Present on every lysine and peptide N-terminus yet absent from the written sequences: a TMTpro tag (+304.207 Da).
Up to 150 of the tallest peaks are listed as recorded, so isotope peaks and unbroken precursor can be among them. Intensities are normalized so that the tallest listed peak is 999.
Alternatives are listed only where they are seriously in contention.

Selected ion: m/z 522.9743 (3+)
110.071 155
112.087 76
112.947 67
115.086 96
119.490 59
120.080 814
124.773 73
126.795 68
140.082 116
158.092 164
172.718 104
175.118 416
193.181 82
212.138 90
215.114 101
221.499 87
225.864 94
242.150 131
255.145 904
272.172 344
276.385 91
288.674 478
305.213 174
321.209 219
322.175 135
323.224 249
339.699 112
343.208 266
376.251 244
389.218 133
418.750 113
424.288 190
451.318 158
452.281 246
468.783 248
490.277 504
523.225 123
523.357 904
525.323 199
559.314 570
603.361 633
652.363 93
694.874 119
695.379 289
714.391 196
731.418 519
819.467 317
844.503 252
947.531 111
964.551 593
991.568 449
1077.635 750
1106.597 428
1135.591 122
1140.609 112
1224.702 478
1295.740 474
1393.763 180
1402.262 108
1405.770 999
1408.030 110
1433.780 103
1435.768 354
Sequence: RDFLQLFAPR
How sure: firm, 99%
Modifications: only the fixed ones | Formula: C67[13C]7H116N18[15N]2O17 | Monoisotopic mass: 1565.9003 Da | Mass error: +0.5 ppm | Share of listed intensity explained: 60% | Protein match: Transforming growth factor beta-1-induced transcript 1 protein (Tgfb1i1, Q62219) | Taxon: Mus musculus | Measured neutral mass: 1565.901 Da
Identified fragments: 255.145 y2-NH3; 120.080 immonium F; 1077.635 b6; 603.361 y5; 964.551 b5; 559.314 b2-NH3; 731.418 y6; 490.277 y4; 288.674 b2^2; 1224.702 b7; 1295.740 b8; 991.568 y8; 1106.597 y9; 175.118 y1; 272.172 y2; 819.467 b4-NH3; 343.208 y3; 844.503 y7; 714.391 y6-NH3; 305.213 intact tag; 158.092 y1-NH3; 389.218 internal FLQ; 242.150 internal LQ; 418.750 b4^2; 947.531 b5-NH3; 112.087 immonium R-NH3

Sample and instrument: The sample is from Mus musculus. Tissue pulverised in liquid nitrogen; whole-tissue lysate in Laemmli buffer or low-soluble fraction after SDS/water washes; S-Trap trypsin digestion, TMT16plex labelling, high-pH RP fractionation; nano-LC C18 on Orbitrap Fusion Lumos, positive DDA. Conditions of this sample: strain: C57BL/6J; genotype: wild type; mixed in run: ages 6, 15, 24 and 30 months. The protease used was trypsin. Instrument for these spectra: Orbitrap Fusion Lumos.